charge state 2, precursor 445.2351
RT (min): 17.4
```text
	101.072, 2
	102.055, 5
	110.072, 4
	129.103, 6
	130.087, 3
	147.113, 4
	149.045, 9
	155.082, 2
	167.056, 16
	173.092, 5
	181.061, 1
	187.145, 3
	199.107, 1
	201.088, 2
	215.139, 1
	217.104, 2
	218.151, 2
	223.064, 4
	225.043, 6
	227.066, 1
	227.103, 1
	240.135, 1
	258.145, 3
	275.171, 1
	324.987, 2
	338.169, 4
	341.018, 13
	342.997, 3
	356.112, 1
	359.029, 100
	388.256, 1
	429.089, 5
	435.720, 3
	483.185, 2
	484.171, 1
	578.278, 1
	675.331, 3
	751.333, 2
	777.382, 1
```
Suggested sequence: LTPESQSK
Conf.: moderate, 75%
Close rivals: PTSSELQK [very weak, 10%]; none of these [very weak, 15%]
More than one sequence is compatible with the scan.
Observed mass: 888.456 Da
Peak labels (first sequence): y1 at 147.113 | y5 at 578.278 | y6 at 675.331 | y6++ at 338.169 | b2 at 215.139 | y1-H2O at 129.103 | y1-NH3 at 130.087 | a2 at 187.145 | immonium Q at 101.072 | immonium E at 102.055

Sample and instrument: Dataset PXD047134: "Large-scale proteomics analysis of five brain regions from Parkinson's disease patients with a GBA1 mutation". Derived from Homo sapiens. Non-targeted proteomics of post-mortem brain tissue from Parkinson's disease patients with a GBA1 mutation, idiopathic Parkinson's disease patients and matched controls. The study asks how protein levels and pathways differ between these groups across five brain regions. Sample conditions: material: brain tissue; clinical group: idiopathic Parkinson's disease. Protein cleavage by trypsin. Fragmentation: HCD; instrument: Q Exactive HF.